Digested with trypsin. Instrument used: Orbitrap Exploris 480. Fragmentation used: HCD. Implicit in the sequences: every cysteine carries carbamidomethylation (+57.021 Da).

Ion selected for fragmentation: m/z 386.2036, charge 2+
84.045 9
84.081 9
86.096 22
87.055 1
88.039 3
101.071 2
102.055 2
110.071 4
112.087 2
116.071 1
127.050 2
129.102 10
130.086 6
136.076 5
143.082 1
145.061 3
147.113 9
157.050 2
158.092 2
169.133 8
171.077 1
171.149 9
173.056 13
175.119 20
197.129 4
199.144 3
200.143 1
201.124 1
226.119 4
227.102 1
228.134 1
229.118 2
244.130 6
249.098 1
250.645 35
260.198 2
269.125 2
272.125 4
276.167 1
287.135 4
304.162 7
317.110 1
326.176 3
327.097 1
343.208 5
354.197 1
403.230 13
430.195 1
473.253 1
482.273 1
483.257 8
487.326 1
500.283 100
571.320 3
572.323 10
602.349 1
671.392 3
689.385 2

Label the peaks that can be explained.
mz,ion
500.283,y(4)
250.645,y(4)^2
175.119,y(1)
403.230,y(3)
173.056,b(2)
84.045,imm. E-18
169.133,int(VP-28)
483.257,y(4)-17
304.162,y(2)
244.130,a(3)
197.129,int(VP)
272.125,b(3)
287.135,y(2)-17
145.061,a(2)
88.039,a(1)
112.087,imm. R-17
102.055,imm. E
229.118,int(VE)
158.092,y(1)-17
201.124,int(VE-28)
482.273,y(4)-18

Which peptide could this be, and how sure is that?
1) DGVPVER (98%)